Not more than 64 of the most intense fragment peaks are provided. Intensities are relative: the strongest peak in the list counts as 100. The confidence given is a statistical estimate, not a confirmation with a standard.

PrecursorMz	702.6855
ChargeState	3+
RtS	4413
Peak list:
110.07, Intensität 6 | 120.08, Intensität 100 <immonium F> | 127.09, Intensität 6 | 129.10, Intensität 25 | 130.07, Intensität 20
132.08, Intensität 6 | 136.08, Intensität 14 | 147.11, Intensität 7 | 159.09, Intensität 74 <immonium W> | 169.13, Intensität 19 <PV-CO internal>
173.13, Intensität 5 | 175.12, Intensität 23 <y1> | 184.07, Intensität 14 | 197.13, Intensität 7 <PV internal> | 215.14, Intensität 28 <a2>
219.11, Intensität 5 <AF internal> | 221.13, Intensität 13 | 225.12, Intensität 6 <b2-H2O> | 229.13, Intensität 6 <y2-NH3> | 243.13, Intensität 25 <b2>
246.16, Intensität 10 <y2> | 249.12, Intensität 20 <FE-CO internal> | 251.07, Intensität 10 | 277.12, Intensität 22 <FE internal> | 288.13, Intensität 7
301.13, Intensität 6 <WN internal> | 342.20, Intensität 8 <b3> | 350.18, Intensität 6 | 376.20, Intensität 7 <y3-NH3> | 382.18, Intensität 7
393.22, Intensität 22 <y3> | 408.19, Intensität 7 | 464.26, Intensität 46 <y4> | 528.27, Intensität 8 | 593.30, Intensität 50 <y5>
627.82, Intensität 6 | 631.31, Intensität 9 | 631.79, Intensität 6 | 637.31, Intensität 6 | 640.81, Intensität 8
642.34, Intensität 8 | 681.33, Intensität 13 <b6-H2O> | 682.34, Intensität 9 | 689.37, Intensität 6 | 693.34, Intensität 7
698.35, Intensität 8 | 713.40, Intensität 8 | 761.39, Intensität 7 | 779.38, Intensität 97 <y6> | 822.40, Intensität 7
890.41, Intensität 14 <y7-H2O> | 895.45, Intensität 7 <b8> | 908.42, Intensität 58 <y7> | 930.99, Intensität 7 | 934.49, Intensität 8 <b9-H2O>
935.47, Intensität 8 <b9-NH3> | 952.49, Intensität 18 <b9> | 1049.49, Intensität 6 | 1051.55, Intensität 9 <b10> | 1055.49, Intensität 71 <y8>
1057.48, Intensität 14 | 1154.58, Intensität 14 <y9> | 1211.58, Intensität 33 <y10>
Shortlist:
1. Q(+0.98)IVWNGPVGVFEWEAFAR: 0.90
2. QIVWN(+0.98)GPVGVFEWEAFAR: 0.05
Same sequence; the site is what is uncertain.
Mods: deamidation on Q1
Theoretical neutral mass: 2105.0371 Da
Precursor error: -1.1 ppm
Intensity explained: 75%
Cleavages seen: 12 of 17
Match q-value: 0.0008

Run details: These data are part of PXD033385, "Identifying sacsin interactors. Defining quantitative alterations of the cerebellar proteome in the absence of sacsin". Species in the dataset: Homo sapiens and Mus musculus. Experimental condition: strain: C57BL/6; material: cerebellum; genotype: Sacs knockout; extract: whole tissue lysate (8 M urea); method: Orbitrap Exploris 480. Proteolytic enzyme: trypsin. Fragmentation used: HCD.